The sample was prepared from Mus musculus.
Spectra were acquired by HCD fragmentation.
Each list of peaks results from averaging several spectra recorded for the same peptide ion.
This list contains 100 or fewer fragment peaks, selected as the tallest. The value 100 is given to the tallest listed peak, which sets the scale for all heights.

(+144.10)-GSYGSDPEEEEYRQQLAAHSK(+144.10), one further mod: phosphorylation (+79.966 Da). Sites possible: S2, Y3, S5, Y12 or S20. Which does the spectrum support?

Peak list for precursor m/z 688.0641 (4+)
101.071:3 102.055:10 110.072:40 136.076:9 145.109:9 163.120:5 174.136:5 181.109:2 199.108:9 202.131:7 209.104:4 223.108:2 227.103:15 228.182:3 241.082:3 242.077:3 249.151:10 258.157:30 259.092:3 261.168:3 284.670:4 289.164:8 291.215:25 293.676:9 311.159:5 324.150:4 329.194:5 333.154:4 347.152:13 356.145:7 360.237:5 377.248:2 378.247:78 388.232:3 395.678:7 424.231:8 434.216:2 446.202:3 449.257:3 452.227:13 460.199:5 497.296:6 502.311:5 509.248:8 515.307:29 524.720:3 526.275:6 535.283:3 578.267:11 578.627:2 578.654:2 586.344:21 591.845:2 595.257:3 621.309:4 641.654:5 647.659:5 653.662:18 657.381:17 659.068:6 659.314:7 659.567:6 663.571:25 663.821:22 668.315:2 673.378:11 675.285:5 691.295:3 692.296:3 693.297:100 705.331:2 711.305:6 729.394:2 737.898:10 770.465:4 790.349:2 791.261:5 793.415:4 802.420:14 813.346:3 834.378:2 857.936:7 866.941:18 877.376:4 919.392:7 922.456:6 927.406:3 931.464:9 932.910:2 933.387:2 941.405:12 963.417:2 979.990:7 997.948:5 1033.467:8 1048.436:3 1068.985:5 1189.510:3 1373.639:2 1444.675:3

Checked against b3 at 452.227 and b4 at 509.248: S5 fits, no fit for Y3. b2 at 289.164, b3 at 452.227 and b4 at 509.248 will fit S5 but will not fit S2. Putting the modification on S5 matches y15³⁺ at 653.662, y12²⁺ at 802.420 and y13²⁺ at 866.941; putting it on Y12 does not. The site turns out to be S5: (+144.10)-GSYGS(+79.97)DPEEEEYRQQLAAHSK(+144.10).

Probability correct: 99%
Annotated peaks: 101.071 -> immonium Q | 102.055 -> immonium E | 110.072 -> immonium H | 136.076 -> immonium Y | 145.109 -> cleaved tag | 174.136 -> a1 | 181.109 -> internal AH-CO | 199.108 -> internal PE-CO | 202.131 -> b1 | 209.104 -> internal AH | 227.103 -> internal PE | 241.082 -> internal EE-H2O | 249.151 -> y3-H2O²⁺ | 258.157 -> y3²⁺ | 259.092 -> internal EE | 261.168 -> a2 | 284.670 -> y4-H2O²⁺ | 289.164 -> b2 | 291.215 -> y1 | 293.676 -> y4²⁺ | 329.194 -> y5²⁺ | 356.145 -> internal PEE | 360.237 -> y2-H2O | 378.247 -> y2 | 424.231 -> a3 | 434.216 -> b3-H2O | 449.257 -> y10³⁺ | 452.227 -> b3 | 497.296 -> y3-H2O | 509.248 -> b4 | 515.307 -> y3 | 535.283 -> y12³⁺ | 578.267 -> b5-H3PO4 | 586.344 -> y4 | 591.845 -> y9²⁺ | 621.309 -> y14³⁺ | 653.662 -> y15³⁺ | 657.381 -> y5 | 663.571 -> precursor-H3PO4⁴⁺ | 663.821 -> precursor-H3PO4⁴⁺ iso1 | 673.378 -> y10²⁺ | 693.297 -> b6-H3PO4 | 737.898 -> y11²⁺ | 770.465 -> y6 | 790.349 -> b7-H3PO4 | 793.415 -> y12-H2O²⁺ | 802.420 -> y12²⁺ | 813.346 -> b13-H3PO4²⁺ | 857.936 -> y13-H2O²⁺ | 866.941 -> y13²⁺ | 877.376 -> b14-H3PO4²⁺ | 919.392 -> b8-H3PO4 | 922.456 -> y14-H2O²⁺ | 931.464 -> y14²⁺ | 941.405 -> b15-H3PO4²⁺ | 979.990 -> y15²⁺ | 997.948 -> b16-H3PO4²⁺ | 1033.467 -> b17-H3PO4²⁺ | 1048.436 -> b9-H3PO4 | 1068.985 -> b18-H3PO4²⁺